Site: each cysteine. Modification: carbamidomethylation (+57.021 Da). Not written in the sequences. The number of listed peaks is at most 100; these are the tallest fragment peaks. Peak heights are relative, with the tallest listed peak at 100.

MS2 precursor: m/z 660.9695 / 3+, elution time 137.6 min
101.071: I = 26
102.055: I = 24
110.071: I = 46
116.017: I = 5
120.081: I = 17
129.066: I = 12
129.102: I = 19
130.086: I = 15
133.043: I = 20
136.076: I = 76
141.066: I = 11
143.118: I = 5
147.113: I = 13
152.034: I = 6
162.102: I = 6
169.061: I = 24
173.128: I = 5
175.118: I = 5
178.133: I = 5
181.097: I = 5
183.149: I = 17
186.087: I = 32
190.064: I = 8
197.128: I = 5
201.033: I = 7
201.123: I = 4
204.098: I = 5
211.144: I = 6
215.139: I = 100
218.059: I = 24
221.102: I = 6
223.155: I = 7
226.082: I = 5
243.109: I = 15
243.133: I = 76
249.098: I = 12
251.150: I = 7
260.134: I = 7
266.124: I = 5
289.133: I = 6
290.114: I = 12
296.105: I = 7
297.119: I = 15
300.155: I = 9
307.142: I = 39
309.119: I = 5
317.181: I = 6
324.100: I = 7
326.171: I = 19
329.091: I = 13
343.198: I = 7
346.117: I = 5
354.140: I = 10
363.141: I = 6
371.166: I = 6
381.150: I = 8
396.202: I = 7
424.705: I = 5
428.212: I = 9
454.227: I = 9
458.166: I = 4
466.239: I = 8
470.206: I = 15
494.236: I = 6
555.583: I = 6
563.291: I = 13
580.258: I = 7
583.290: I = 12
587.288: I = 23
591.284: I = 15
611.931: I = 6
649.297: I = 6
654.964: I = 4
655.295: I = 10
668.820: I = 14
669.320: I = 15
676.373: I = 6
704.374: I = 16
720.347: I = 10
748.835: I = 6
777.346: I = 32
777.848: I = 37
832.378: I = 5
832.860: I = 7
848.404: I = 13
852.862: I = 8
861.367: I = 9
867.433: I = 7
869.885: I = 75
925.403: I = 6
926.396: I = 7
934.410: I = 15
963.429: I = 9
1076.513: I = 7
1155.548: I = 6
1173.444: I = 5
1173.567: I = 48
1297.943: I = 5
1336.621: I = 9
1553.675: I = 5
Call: IEGQGCYPLDQHLYCK
Certainty: confident, 99%
Calculated mass: 1979.8870 Da | Mass error: -0.2 ppm | Explained intensity: 78% | Backbone bonds with an ion: 15 of 15 | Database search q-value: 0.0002 | Taxon: Brugia malayi | Precursor neutral mass: 1979.887 Da | Stretches of unproven order: none
Matched peaks: 147.113 (y1+), 307.142 (y2+), 470.206 (y3+), 583.290 (y4+), 720.347 (y5+), 848.404 (y6+), 424.705 (y6++), 963.429 (y7+), 1076.513 (y8+), 1173.567 (y9+), 587.288 (y9++), 1336.621 (y10+), 668.820 (y10++), 748.835 (y11++), 1553.675 (y12+), 777.346 (y12++), 869.885 (y14++), 580.258 (y14+++), 934.410 (y15++), 243.133 (b2+), 300.155 (b3+), 428.212 (b4+), 129.102 (y1-H2O+), 130.086 (y1-NH3+), 289.133 (y2-H2O+), 290.114 (y2-NH3+), 1155.548 (y9-H2O+), 832.860 (y13-NH3++), 861.367 (y14-NH3++), 925.403 (y15-H2O++), 215.139 (a2+), 654.964 (parent-H2O+++), 655.295 (parent-NH3+++), 183.149 (int PL-CO), 186.087 (int GQ), 190.064 (int GC-CO), 211.144 (int PL), 218.059 (int GC), 223.155 (int HL-CO), 243.109 (int GQG), 251.150 (int HL), 266.124 (int QH), 296.105 (int CY-CO), 324.100 (int CY), 326.171 (int PLD), 346.117 (int QGC), 381.150 (int DQH), 454.227 (int PLDQ), 494.236 (int LDQH), 591.284 (int PLDQH), 704.374 (int PLDQHL), 101.071 (imm Q), 102.055 (imm E), 110.071 (imm H), 133.043 (imm C(cam)), 136.076 (imm Y), 669.320 (y10++ isotope), 777.848 (y12++ isotope)

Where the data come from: Species sampled: Brugia malayi. Sample details: material: whole worms; time: adult male; treatment: PNGase F deglycosylation in 18O water; extract: total tryptic peptides (no enrichment). Protease: trypsin. The instrument in this experiment was Q Exactive.